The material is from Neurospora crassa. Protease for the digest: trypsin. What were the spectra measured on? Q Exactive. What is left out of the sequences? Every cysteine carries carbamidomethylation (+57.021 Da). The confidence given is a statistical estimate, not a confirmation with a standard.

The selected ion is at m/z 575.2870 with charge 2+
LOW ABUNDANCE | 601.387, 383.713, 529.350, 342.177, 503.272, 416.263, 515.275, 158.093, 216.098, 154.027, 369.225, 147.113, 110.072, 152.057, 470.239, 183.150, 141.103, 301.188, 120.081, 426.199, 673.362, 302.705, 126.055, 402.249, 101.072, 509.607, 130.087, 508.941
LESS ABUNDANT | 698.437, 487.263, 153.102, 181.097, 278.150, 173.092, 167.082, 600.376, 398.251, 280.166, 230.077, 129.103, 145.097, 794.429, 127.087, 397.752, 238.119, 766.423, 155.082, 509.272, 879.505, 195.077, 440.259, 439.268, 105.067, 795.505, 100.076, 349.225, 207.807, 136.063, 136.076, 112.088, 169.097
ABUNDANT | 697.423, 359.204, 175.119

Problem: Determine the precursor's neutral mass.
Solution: 1148.559 Da, found by subtracting 1.00728 from the m/z and multiplying the difference by 2.

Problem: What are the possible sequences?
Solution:
1. ATLS[Phospho]PLQPSR: 99%

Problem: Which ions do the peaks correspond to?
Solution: 101.072 (imm Q), 112.088 (imm R-NH3), 145.097 (a2), 155.082 (b2-H2O), 158.093 (y1-NH3), 173.092 (b2), 175.119 (y1), 342.177 (y3-NH3), 359.204 (y3), 383.713 (y7-H3PO4++), 440.259 (y8-H3PO4++), 470.239 (y4-NH3), 487.263 (y4), 766.423 (y7-H3PO4), 879.505 (y8-H3PO4)

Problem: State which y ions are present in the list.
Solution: y1, y3 and y4.

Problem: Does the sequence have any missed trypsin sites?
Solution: No missed cleavages.

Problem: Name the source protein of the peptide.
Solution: CDP-2-and HDA-1 associating protein (chap, Q1K551), residues 76 to 85.

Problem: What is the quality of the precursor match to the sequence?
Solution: The mass error is +0.3 ppm, as the calculated m/z is 575.2868.